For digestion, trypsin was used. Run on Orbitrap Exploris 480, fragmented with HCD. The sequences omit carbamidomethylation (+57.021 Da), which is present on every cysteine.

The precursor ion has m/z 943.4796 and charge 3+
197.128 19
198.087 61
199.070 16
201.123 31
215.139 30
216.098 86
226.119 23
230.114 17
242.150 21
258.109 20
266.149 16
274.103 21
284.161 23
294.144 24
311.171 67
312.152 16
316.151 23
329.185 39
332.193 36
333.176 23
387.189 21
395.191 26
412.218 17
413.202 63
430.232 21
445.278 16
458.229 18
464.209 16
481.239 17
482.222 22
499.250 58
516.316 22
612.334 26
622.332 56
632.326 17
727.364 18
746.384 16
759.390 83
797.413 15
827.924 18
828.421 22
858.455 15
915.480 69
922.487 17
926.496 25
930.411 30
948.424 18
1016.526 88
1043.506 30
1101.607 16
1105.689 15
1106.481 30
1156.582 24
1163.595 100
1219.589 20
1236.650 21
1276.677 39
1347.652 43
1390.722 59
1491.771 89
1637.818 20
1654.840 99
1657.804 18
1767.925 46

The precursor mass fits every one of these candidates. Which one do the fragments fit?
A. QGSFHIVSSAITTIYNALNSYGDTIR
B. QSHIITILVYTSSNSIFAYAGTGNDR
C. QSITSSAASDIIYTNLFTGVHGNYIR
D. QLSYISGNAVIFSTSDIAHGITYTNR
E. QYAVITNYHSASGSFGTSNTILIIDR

C; QSITSSAASDIIYTNLFTGVHGNYIR. Matches among the b and y ions: 0 for A, 1 for B, 18 for C, 4 for D and 1 for E.

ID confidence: 99%
Identified fragments: 622.332: y5+, 759.390: y6+, 858.455: y7+, 915.480: y8+, 1016.526: y9+, 1163.595: y10+, 1276.677: y11+, 1390.722: y12+, 1491.771: y13+, 746.384: y13++, 1654.840: y14+, 827.924: y14++, 1767.925: y15+, 1156.582: y21++, 216.098: b2+, 329.185: b3+, 430.232: b4+, 948.424: b10+, 1637.818: y14-NH3+, 198.087: b2-H2O+, 199.070: b2-NH3+, 311.171: b3-H2O+, 312.152: b3-NH3+, 412.218: b4-H2O+, 413.202: b4-NH3+, 499.250: b5-H2O+, 930.411: b10-H2O+, 1043.506: b11-H2O+, 197.128: int(IT-H2O), 201.123: int(SI), 215.139: int(IT), 230.114: int(SAA), 274.103: int(ASD), 316.151: int(SDI), 387.189: int(ASDI), 828.421: y14++ iso1